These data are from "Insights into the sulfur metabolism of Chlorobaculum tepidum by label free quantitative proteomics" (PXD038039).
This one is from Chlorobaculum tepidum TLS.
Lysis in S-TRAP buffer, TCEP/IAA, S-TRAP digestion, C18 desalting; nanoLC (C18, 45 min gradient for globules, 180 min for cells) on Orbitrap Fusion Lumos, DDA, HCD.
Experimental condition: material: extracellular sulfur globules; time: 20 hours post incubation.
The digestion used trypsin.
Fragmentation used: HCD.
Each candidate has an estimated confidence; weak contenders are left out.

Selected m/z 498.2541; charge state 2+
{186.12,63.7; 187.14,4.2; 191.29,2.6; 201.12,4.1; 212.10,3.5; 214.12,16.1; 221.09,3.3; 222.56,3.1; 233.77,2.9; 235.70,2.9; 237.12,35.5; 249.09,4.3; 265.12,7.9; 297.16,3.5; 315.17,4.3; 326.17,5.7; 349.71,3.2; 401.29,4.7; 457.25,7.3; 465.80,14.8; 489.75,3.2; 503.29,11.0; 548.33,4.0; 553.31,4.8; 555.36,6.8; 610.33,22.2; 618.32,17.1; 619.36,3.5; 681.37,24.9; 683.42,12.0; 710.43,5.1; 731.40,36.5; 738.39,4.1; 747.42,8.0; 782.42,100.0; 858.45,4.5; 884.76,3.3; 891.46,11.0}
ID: M(ox)TGAAM(ox)ILR
P(correct): 90%
Modified residues: oxidation on M1 and oxidation on M6
Elemental formula: C40H74N12O13S2
Calculated monoisotopic mass: 994.4940 Da
Mass error: -0.3 ppm
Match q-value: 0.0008
Source protein: Glycosyl transferase (CT0226, Q8KFU5)
Species: Chlorobaculum tepidum
Precursor neutral mass: 994.494 Da
Matched peaks:
| m/z | ion |
|---|---|
| 401.29 | y3 |
| 548.33 | y4 |
| 619.36 | y5 |
| 747.42 | y7 |
| 249.09 | b2 |
| 555.36 | y5-CH4SO |
| 683.42 | y7-CH4SO |
| 221.09 | a2 |